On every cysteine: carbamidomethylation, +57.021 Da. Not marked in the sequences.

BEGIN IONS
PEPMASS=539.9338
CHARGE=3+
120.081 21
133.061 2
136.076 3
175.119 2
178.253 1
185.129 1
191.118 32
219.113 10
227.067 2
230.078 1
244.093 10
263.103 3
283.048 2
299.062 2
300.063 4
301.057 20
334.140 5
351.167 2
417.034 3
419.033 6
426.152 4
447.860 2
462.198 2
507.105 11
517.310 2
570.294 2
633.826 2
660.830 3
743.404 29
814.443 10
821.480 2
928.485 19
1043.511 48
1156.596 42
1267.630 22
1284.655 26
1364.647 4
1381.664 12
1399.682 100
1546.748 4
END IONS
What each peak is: no ion series assigned
Matches: unknown
Precursor neutral mass: 1616.780 Da

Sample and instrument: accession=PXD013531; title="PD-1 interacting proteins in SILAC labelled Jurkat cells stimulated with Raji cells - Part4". Organism of origin: Homo sapiens. Sample details: strain: Jurkat T cells with heavy-labelled Raji B cells; material: PD-1-OST affinity-purified complexes from cell lysate; extract: Strep-Tactin affinity purification. Enzyme: trypsin. Which instrument? Orbitrap Fusion Lumos. The software merged each recognised isotope cluster into one peak at charge 1.